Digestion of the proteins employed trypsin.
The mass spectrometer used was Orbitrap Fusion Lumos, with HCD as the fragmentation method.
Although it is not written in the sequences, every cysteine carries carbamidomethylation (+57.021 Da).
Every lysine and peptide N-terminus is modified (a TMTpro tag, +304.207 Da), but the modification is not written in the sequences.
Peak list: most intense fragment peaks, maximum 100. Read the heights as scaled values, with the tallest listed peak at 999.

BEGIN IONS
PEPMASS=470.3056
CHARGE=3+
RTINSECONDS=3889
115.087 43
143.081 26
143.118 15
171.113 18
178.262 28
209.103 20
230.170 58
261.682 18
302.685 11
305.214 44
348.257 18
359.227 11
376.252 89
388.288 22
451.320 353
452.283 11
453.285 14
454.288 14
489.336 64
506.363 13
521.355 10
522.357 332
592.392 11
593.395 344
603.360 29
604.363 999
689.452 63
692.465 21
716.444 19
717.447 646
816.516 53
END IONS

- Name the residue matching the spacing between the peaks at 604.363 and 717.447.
  The peaks are 113.084 apart, matching leucine or isoleucine (L/I) with residue mass 113.084.

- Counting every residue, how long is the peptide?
  8 residues long.

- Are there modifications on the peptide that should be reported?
  No modification to report.

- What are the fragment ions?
  115.087 [int. AA-CO]; 143.081 [int. AA]; 143.118 [int. VA-CO]; 171.113 [int. VA]; 261.682 [y2^2]; 305.214 [whole tag]; 348.257 [a1]; 376.252 [b1]; 451.320 [y1]; 489.336 [b2]; 522.357 [y2]; 593.395 [y3]; 604.363 [b3]; 689.452 [a4]; 692.465 [y4]; 717.447 [b4]; 816.516 [b5]

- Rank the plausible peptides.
  #1 ALDLVAAK 0.99

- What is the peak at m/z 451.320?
  That peak, m/z 451.320, is y1: the last residue (K), charge 1+.